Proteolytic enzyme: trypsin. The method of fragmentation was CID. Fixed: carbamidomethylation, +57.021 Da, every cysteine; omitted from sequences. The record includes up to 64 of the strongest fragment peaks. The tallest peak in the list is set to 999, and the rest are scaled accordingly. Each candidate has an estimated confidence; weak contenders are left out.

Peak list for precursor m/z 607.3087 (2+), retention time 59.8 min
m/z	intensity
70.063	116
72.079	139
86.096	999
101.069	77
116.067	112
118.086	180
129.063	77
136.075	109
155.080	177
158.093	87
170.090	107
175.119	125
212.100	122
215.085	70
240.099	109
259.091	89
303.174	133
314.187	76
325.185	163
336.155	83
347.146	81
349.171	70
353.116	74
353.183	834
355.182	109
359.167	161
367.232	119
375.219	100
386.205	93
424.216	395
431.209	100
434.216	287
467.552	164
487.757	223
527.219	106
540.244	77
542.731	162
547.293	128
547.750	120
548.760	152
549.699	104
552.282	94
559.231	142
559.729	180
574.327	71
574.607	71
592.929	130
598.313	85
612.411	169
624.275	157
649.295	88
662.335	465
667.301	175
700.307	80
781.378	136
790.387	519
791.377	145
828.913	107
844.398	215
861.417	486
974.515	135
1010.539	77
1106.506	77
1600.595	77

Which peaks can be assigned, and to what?
175.119 -> y1 | 303.174 -> y2 | 434.216 -> y3 | 547.293 -> y4 | 662.335 -> y5 | 790.387 -> y6 | 861.417 -> y7 | 431.209 -> y7++ | 974.515 -> y8 | 487.757 -> y8++ | 240.099 -> b2 | 353.183 -> b3 | 424.216 -> b4 | 552.282 -> b5 | 667.301 -> b6 | 158.093 -> y1-NH3 | 844.398 -> y7-NH3 | 336.155 -> b3-NH3 | 649.295 -> b6-H2O | 212.100 -> a2 | 325.185 -> a3 | 86.096 -> imm L/I

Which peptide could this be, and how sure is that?
[Gln->pyro-Glu]-QQIAQDIMQR [near certain]

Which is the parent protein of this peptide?
peptidylprolyl isomerase (C439_01857, M0J9I1), residues 268 to 277 (not unique: other genes encoding it, 1).

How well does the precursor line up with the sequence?
The error is +8.8 ppm relative to the theoretical m/z of 607.3033.

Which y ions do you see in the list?
y1, y2, y3, y4, y5, y6, y7 and y8.

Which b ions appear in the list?
b2, b3, b4, b5 and b6.